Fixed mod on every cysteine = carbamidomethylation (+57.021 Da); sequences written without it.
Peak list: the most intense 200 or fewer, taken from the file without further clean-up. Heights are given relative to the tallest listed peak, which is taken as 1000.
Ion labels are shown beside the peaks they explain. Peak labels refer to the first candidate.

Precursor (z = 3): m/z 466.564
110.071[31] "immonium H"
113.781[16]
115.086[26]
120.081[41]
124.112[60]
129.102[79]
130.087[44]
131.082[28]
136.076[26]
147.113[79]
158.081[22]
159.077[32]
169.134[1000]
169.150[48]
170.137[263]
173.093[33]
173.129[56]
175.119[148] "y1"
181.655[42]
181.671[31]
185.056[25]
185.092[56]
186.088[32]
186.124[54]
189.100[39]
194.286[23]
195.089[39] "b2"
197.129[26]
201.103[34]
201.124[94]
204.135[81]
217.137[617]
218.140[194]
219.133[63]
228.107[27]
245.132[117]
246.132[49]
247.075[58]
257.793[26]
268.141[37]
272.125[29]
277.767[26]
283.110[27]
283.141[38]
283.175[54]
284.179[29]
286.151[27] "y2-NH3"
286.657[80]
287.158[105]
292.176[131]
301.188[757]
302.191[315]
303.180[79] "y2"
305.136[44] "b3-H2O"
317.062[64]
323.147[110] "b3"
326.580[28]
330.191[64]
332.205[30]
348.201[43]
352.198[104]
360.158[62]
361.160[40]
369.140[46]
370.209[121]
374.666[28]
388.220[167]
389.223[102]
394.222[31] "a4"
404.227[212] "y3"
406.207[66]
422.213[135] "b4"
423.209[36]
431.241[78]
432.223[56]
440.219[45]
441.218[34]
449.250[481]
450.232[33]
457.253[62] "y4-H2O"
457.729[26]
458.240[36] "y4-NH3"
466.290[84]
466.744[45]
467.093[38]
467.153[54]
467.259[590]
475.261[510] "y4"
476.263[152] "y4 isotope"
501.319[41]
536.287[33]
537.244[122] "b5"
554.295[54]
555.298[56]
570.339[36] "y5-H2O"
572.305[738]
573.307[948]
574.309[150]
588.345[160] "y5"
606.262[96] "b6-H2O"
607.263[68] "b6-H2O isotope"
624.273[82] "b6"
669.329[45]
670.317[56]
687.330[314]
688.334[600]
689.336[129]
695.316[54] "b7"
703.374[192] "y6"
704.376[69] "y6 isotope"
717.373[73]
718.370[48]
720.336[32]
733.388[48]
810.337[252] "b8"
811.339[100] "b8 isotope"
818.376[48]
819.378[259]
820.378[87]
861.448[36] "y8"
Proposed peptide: HGQVDSADLATQR
Estimated confidence: 99%
Modifications: none
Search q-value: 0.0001
Taxon: Mycobacterium tuberculosis
Neutral mass: 1396.670 Da
Order not shown by the fragments: H1-G2
Probable second peptide in the scan: LMDPSSPGK, 2+, precursor 466.23. Ions: 147.113: y1, 204.135: y2, 245.132: b2, 301.188: y3, 360.158: b3, 388.220: y4, 572.305: y6, 687.330: y7, 818.376: y8

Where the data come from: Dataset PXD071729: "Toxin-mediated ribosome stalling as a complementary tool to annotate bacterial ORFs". The sample was prepared from Mycobacterium tuberculosis H37Rv. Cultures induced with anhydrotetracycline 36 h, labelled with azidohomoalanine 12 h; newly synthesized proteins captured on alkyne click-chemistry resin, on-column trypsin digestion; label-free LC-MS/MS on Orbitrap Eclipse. The peptides result from digestion with trypsin. Mass spectrometer: Orbitrap Eclipse.